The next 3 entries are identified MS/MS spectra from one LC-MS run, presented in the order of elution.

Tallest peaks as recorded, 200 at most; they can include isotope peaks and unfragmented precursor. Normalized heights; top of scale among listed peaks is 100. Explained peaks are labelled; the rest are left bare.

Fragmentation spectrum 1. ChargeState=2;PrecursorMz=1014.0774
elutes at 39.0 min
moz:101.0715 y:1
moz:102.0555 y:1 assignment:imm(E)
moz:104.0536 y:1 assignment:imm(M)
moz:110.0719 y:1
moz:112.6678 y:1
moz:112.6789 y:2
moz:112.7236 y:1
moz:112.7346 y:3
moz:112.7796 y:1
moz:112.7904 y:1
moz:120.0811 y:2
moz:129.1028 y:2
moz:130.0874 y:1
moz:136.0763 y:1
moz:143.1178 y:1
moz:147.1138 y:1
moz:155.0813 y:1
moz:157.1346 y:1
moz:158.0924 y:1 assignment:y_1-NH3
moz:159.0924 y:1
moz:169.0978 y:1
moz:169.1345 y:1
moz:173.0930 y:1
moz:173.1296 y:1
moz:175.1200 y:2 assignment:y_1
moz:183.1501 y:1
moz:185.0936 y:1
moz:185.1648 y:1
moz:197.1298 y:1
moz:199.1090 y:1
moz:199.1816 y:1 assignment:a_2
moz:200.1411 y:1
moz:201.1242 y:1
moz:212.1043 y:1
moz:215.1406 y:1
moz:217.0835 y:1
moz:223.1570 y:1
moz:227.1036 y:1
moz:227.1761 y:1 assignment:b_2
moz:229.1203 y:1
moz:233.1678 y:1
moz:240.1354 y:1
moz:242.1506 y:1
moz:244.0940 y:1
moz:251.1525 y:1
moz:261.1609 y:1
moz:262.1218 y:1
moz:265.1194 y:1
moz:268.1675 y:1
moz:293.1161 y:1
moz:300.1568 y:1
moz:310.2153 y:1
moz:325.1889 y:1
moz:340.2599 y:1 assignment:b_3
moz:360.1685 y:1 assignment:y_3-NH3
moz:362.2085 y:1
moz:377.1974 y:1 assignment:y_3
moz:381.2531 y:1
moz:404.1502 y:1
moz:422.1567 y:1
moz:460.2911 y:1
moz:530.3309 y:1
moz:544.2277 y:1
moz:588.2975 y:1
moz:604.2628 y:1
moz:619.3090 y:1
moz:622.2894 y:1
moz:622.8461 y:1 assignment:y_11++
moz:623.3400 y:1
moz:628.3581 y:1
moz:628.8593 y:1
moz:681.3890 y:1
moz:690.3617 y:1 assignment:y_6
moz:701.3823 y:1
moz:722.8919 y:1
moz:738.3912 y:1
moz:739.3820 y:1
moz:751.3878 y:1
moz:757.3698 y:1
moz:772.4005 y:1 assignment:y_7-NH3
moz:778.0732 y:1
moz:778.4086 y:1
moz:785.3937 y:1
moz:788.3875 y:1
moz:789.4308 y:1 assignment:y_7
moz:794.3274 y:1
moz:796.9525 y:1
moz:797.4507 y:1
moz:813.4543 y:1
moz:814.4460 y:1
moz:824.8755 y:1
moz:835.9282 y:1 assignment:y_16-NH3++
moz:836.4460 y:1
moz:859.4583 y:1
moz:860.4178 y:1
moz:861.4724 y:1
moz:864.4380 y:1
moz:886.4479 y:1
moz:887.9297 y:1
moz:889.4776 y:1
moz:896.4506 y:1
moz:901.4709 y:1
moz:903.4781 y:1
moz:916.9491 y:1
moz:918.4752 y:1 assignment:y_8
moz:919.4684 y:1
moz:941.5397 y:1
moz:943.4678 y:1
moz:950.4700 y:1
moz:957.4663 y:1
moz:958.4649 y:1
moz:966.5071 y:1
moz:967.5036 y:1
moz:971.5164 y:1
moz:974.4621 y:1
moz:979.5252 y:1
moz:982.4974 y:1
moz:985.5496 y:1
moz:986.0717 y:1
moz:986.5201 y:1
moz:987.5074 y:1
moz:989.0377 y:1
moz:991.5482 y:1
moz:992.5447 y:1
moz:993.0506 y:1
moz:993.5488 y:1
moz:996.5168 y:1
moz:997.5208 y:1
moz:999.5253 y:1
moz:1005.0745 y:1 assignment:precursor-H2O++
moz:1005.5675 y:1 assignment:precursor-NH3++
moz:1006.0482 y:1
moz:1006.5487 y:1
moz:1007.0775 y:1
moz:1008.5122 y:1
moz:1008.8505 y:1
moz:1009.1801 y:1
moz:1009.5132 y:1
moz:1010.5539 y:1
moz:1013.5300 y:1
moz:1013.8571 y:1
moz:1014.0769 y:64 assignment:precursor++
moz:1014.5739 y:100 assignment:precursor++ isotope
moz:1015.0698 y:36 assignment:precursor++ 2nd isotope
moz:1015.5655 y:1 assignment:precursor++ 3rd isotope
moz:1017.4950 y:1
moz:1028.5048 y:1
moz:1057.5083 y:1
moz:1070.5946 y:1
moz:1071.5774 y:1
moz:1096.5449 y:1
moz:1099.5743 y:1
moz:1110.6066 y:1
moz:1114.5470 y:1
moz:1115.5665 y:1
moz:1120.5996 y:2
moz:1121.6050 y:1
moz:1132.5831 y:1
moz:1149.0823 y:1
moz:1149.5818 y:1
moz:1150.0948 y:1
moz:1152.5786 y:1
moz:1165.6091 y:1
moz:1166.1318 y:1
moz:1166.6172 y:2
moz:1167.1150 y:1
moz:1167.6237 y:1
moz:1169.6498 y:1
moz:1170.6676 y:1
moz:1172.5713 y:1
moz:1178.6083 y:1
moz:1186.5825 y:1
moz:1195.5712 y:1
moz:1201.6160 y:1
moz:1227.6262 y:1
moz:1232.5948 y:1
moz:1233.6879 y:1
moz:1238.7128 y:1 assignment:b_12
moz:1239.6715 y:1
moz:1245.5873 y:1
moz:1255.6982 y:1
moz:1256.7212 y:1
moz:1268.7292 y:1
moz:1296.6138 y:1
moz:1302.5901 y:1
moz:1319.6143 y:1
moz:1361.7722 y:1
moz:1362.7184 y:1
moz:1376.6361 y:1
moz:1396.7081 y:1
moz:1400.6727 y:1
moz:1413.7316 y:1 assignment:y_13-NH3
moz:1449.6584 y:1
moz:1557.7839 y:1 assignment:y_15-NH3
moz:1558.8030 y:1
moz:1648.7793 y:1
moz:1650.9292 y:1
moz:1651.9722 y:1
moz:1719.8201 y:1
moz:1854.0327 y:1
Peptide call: ILLLGSGELGREVALEAMR
Probability correct: 0.90
Other possibilities: n/a
Molecular formula: C88H155N25O27S
Precursor error: +7.8 ppm

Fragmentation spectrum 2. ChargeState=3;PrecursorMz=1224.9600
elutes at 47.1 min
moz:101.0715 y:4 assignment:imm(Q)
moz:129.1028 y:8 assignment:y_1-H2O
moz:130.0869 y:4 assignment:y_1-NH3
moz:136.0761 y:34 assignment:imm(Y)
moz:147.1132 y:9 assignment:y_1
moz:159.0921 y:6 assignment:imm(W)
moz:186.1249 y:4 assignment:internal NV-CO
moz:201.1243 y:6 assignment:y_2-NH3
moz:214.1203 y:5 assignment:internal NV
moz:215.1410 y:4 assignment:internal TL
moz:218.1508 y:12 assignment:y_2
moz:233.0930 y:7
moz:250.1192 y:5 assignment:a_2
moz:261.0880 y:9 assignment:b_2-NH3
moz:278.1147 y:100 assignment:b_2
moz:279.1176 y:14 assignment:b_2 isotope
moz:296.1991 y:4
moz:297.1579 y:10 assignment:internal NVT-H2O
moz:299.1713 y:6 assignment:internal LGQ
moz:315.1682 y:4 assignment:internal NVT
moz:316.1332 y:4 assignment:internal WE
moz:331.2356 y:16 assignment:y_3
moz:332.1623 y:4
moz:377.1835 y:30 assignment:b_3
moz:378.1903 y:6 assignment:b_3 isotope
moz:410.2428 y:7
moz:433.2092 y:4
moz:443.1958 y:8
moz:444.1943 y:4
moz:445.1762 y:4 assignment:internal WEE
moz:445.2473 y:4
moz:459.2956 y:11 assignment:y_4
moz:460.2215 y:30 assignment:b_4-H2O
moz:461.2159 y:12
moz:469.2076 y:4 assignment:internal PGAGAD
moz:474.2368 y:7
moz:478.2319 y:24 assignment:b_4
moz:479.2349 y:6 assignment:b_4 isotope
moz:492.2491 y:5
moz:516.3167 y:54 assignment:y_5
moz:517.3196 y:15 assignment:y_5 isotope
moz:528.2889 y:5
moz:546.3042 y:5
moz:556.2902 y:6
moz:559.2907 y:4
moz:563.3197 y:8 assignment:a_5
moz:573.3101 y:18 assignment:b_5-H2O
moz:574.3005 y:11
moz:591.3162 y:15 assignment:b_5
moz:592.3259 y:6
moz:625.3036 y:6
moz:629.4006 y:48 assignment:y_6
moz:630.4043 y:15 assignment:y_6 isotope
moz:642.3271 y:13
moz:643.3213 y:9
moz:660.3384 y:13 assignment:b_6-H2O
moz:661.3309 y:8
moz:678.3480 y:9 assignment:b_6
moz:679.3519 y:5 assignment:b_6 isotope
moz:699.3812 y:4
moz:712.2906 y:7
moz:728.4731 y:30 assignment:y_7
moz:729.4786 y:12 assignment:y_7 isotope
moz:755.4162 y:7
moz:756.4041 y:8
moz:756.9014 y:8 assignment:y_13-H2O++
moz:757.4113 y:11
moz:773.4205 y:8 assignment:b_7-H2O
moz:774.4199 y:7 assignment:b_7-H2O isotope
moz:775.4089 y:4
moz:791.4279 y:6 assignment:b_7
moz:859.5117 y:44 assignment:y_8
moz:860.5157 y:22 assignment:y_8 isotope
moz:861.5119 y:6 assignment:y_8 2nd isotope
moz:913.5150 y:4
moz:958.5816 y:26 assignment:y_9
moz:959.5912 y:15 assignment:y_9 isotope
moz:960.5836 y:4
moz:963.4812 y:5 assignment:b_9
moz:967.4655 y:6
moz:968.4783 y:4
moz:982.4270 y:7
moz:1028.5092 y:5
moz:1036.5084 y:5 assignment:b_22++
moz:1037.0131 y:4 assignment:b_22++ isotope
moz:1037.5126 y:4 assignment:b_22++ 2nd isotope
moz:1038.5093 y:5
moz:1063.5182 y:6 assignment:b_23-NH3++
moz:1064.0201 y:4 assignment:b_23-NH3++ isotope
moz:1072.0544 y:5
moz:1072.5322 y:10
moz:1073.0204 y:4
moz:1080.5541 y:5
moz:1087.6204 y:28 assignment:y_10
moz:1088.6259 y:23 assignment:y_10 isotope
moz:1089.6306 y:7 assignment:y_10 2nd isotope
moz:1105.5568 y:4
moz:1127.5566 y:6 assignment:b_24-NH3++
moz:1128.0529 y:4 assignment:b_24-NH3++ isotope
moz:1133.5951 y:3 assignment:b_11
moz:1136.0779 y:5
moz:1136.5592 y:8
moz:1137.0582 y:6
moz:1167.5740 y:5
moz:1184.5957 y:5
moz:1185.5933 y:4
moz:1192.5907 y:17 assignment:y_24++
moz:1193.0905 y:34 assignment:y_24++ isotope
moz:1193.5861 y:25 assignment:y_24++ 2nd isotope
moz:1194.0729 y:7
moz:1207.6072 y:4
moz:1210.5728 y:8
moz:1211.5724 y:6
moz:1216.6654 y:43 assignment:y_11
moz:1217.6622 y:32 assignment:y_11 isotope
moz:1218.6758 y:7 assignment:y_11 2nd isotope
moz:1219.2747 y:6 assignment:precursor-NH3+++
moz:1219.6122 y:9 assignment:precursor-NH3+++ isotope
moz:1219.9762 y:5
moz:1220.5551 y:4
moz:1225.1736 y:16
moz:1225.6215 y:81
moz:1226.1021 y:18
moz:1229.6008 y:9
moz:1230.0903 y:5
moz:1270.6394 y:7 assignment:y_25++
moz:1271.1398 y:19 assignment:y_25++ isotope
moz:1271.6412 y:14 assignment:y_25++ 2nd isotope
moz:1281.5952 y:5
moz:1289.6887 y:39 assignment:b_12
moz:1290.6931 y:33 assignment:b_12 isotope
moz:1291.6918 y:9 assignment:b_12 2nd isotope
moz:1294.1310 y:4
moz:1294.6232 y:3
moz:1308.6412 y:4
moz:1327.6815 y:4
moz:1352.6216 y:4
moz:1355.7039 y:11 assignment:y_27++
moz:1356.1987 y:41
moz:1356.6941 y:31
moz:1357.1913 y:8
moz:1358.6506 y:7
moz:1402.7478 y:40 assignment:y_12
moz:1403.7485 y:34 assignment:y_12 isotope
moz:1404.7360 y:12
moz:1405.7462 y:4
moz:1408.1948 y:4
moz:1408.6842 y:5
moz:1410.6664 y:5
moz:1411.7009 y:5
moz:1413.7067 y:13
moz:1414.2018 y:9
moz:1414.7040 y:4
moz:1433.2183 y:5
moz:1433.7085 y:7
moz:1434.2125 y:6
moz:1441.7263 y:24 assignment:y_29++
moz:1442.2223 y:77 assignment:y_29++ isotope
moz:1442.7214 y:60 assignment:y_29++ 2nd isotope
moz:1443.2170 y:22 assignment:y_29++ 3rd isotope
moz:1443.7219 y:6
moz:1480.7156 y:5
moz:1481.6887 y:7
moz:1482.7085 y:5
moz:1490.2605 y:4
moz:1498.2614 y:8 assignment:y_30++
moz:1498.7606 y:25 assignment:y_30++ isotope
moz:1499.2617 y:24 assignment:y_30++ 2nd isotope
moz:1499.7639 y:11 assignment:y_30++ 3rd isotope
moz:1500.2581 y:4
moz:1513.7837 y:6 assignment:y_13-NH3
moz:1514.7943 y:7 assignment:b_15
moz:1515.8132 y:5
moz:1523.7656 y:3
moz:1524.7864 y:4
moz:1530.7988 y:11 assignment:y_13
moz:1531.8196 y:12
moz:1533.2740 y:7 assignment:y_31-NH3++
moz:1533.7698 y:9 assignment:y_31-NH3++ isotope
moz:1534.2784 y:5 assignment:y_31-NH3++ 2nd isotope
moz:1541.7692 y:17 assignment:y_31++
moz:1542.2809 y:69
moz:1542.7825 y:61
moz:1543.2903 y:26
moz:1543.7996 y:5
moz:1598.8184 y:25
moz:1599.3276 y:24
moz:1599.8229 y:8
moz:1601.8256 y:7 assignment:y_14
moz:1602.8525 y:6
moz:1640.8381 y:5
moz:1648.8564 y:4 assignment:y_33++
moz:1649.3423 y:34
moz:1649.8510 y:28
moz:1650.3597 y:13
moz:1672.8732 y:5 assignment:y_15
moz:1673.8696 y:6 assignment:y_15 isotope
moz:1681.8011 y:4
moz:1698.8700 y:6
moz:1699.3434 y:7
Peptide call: YNVTLSLGDGLRPGAGADAGDAAQWEEVMVLGQLAK
Probability correct: 0.99
Other possibilities: n/a
Molecular formula: C160H254N44O53S
Precursor error: +8.9 ppm

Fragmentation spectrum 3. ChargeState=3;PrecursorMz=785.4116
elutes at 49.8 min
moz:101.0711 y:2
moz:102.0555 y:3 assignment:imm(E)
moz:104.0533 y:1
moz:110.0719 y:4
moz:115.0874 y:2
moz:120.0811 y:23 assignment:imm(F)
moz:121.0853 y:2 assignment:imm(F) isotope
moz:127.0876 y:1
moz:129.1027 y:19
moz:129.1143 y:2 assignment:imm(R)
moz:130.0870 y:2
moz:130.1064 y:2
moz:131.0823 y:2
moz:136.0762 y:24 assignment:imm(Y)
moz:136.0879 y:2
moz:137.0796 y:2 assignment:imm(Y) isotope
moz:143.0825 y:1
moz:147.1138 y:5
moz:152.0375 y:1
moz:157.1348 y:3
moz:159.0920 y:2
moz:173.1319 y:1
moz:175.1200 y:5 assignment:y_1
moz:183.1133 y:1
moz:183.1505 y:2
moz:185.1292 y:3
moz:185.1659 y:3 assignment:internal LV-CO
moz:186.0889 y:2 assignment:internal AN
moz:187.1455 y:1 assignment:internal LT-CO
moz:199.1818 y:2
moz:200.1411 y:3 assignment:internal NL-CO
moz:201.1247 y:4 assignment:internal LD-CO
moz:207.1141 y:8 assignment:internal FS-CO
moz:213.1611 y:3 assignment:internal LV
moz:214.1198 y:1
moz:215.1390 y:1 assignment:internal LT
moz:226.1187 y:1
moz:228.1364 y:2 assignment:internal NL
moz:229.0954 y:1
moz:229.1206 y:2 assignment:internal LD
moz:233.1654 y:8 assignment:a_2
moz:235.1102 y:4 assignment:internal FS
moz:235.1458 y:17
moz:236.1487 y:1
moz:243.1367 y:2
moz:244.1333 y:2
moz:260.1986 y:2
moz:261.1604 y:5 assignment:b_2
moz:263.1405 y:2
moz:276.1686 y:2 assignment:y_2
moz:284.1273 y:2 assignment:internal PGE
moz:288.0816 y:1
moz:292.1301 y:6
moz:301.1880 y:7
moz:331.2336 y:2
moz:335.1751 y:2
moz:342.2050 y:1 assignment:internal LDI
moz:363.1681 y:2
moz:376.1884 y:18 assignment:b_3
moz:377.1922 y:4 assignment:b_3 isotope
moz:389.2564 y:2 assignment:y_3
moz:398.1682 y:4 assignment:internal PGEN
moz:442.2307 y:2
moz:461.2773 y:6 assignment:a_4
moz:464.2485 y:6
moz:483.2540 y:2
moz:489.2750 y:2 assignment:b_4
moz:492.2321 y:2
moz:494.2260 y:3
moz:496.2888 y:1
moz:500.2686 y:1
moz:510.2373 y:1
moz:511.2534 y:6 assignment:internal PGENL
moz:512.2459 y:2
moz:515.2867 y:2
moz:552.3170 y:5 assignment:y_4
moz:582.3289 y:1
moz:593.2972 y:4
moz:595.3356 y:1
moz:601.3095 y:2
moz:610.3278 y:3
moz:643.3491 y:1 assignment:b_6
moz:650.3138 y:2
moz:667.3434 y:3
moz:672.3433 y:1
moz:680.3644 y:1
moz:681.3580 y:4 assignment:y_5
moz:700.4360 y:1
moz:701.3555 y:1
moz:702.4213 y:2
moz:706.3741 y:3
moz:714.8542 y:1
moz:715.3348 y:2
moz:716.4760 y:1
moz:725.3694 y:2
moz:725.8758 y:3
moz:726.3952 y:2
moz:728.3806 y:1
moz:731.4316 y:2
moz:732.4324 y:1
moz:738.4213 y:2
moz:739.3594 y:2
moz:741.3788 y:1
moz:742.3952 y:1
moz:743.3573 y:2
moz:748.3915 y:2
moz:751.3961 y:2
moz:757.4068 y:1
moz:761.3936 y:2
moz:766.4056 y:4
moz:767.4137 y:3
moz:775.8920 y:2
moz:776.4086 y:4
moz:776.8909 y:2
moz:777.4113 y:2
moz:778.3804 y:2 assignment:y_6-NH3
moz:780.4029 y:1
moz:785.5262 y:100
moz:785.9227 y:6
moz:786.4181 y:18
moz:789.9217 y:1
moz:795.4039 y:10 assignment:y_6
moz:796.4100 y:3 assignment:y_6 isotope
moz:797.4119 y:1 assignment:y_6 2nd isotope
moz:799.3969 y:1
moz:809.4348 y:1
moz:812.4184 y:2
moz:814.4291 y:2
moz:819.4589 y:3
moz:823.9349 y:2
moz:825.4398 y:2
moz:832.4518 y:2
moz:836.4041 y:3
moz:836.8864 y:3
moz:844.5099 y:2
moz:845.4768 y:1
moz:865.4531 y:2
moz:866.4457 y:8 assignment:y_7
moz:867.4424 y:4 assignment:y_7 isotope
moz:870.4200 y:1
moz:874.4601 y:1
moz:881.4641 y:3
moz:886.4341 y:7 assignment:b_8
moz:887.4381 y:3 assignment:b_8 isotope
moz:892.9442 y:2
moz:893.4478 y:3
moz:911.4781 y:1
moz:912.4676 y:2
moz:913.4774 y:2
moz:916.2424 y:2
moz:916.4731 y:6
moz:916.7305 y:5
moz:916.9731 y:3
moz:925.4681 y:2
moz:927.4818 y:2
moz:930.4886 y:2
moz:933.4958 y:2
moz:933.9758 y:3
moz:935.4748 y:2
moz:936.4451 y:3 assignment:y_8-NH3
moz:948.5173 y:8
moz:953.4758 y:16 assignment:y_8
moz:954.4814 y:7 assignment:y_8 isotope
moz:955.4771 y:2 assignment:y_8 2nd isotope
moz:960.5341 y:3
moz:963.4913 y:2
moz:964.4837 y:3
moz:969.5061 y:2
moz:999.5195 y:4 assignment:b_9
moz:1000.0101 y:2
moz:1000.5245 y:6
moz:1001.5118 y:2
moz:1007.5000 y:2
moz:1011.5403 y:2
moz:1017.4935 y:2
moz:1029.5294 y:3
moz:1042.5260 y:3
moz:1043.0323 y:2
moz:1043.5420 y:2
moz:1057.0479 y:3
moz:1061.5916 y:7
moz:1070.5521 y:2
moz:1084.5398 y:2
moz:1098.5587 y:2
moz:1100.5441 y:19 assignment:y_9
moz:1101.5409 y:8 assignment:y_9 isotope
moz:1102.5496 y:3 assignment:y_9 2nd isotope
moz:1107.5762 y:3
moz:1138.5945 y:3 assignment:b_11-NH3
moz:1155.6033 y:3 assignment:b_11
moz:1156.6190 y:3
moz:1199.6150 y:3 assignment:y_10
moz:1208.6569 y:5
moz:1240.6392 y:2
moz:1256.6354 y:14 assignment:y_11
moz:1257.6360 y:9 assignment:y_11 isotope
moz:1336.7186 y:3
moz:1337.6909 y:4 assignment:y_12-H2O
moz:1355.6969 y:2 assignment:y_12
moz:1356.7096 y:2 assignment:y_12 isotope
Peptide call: FLDIPGENLVGVFSANEYLTR
Probability correct: 0.99
Other possibilities: n/a
Molecular formula: C108H164N26O33
Precursor error: +7.5 ppm

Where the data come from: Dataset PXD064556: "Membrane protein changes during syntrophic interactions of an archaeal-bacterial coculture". Species in the dataset: Nitratidesulfovibrio vulgaris str. Hildenborough and Methanococcus maripaludis S2. The study examines how membrane proteins change when the methanogenic archaeon Methanococcus maripaludis grows in syntrophic coculture with the bacterium Desulfovibrio vulgaris. Monocultures of each partner and cocultures were grown anaerobically in CCMA medium to stationary phase, in 5 biological replicates each, and analysed by label-free proteomics. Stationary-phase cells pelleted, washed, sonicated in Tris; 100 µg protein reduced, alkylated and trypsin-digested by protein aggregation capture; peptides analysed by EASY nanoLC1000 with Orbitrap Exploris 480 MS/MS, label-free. Sample details: material: whole cells; medium: CCMA medium, anaerobic, 37 °C; time: stationary phase. Proteins were subjected to digestion with trypsin. The spectra come from Orbitrap Exploris 480, and fragmentation was by HCD.